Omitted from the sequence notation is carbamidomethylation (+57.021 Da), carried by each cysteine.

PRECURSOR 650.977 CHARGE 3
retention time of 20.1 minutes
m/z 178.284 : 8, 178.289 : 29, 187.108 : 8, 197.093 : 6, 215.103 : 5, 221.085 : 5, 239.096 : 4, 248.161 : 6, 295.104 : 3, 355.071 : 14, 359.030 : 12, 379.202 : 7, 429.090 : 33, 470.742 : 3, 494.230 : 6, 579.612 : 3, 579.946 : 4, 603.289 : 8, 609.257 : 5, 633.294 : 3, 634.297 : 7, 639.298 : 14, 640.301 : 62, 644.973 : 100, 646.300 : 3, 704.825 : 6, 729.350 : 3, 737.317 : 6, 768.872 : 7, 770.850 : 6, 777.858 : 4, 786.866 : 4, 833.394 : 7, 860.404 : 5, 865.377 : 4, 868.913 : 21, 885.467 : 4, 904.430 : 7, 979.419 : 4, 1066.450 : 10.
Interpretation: E[+14.0157]AAEKDKVSNQQDDMTK (90%)
PTMs: methylation on E1; Chemical formula: C78H131N23O33S; Calculated monoisotopic mass: 1949.9000 Da; Bond coverage: 13 of 16; From protein: Translation initiation factor IF-2 (infB, P0A706); Position in protein: 151-167; Residues the ladder does not order: D6-V8, T16-K17
Interpreted peaks:
m/z 178.284 : 8 (?), 178.289 : 29 (?), 187.108 : 8 (a2), 197.093 : 6 (b2-H2O), 215.103 : 5 (b2), 221.085 : 5 (?), 239.096 : 4 (?), 248.161 : 6 (y2), 295.104 : 3 (?), 355.071 : 14 (?), 359.030 : 12 (?), 379.202 : 7 (y3), 429.090 : 33 (?), 470.742 : 3 (?), 494.230 : 6 (y4), 579.612 : 3 (y15³⁺), 579.946 : 4 (y15³⁺ M+1), 603.289 : 8 (y16³⁺), 609.257 : 5 (y5), 633.294 : 3 (?), 634.297 : 7 (?), 639.298 : 14 (?), 640.301 : 62 (b6-H2O), 644.973 : 100 (parent-H2O³⁺), 646.300 : 3 (?), 704.825 : 6 (y12²⁺), 729.350 : 3 (b13²⁺), 737.317 : 6 (y6), 768.872 : 7 (y13²⁺), 770.850 : 6 (?), 777.858 : 4 (b14-H2O²⁺), 786.866 : 4 (b14²⁺), 833.394 : 7 (y14²⁺), 860.404 : 5 (y15-NH3²⁺), 865.377 : 4 (y7), 868.913 : 21 (y15²⁺), 885.467 : 4 (b8), 904.430 : 7 (y16²⁺), 979.419 : 4 (y8), 1066.450 : 10 (y9).

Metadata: Sample origin: Escherichia coli. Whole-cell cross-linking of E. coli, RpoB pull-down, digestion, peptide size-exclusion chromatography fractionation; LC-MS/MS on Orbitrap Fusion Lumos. The protein sample was treated with trypsin for digestion. Precursors were fragmented using HCD; instrument: Orbitrap Fusion Lumos.